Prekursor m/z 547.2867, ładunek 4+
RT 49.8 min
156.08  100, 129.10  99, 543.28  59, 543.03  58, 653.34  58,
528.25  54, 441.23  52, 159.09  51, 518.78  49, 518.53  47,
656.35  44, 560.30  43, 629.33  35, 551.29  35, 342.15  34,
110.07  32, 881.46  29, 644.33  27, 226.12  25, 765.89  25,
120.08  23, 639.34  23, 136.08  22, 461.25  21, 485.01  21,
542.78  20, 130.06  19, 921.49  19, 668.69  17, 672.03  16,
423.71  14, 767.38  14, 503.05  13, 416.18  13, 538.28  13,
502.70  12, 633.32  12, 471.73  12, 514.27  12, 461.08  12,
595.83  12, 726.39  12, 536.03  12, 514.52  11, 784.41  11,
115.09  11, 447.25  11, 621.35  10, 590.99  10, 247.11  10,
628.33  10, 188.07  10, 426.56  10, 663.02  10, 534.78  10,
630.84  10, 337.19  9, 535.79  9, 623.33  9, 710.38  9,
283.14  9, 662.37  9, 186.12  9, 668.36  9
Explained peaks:
  156.08 y1 +H
  342.15 y2 +W
  528.25 y4 +SV
  656.35 y5 +K
  784.41 y6 +Q
  881.46 y7 +P
  633.32 y10++ +PTW
  590.99 y14+++
  629.33 y15+++ +D
  672.03 y16+++ +K
  518.53 y17++++ +G
  416.18 b4
  628.33 b6 +VL
  921.49 b8 +RH
  461.25 b8++
  560.30 b10++ +PT
  653.34 b11++ +W
  765.89 b13++ +PQ
  767.38 y6-NH3
  283.14 b3-H2O
  551.29 b10-H2O++
  644.33 b11-H2O++
  542.78 prec-H2O++++
  543.03 prec-NH3++++
  186.12 internal GK
  226.12 internal PQ
  726.39 internal PQKSVW
  110.07 imm(H)
  159.09 imm(W)
  518.78 y17++++ M+1
  543.28 prec-NH3++++ M+1
Top candidate: DGKDVLRHPTWPQKSVWH
Confidence: firm
Other possibilities: nothing close
Elemental formula: C100H148N30O26
Error: -0.2 ppm
Backbone bonds with an ion: 13 of 17
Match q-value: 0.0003
Protein's organism: Homo sapiens

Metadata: organism=Homo sapiens. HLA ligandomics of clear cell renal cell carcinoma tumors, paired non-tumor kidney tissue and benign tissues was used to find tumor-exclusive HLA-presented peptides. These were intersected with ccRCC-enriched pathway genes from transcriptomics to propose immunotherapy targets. Protease treatment was omitted before the peptides were measured. MS2 spectra: HCD, acquired on LTQ Orbitrap.